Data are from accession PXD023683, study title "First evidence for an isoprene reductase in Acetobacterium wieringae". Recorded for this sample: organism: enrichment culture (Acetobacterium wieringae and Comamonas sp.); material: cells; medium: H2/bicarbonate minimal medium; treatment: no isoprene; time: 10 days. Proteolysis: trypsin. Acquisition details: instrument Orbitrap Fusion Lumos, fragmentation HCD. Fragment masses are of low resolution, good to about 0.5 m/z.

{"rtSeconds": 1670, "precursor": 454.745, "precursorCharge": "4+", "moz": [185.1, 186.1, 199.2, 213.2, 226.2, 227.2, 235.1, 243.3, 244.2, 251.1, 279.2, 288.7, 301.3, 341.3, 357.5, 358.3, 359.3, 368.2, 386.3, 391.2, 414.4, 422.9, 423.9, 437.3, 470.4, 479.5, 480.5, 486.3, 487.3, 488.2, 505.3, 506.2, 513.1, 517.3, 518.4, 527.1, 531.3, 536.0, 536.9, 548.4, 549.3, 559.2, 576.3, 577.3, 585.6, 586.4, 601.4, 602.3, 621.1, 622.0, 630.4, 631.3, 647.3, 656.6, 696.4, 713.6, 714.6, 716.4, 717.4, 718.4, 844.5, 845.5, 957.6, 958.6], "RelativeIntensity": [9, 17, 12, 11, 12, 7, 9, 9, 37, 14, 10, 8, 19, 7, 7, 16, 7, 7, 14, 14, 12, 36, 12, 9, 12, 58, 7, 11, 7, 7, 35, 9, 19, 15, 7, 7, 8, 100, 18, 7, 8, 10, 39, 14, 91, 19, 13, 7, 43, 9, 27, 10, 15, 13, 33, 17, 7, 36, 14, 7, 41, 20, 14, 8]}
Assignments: 244.2 y2 +PK, 358.3 y3 +N, 486.3 y4 +K, 601.4 y5 +D, 301.3 y5^2, 716.4 y6 +D, 844.5 y7 +K, 422.9 y7^2, 957.6 y8 +I, 479.5 y8^2, 536.0 y9^2 +L, 585.6 y10^2 +V, 621.1 y11^2 +A, 656.6 y12^2 +A, 713.6 y13^2 +N, 391.2 b3 +FDQ, 505.3 b4 +N, 576.3 b5 +A, 647.3 b6 +A, 226.2 y2-18, 341.3 y3-17, 559.2 b5-17, 235.1 a2, 548.4 a5, 506.2 b4 iso1, 577.3 b5 iso1, 602.3 y5 iso1, 717.4 y6 iso1, 845.5 y7 iso1, 958.6 y8 iso1
Proposed sequence: FDQNAAVLIKDDKNPK (99%)
Modified residues: none
Elemental formula: C80H130N22O26
Intensity explained: 66%
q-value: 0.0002
Precursor neutral mass: 1814.951 Da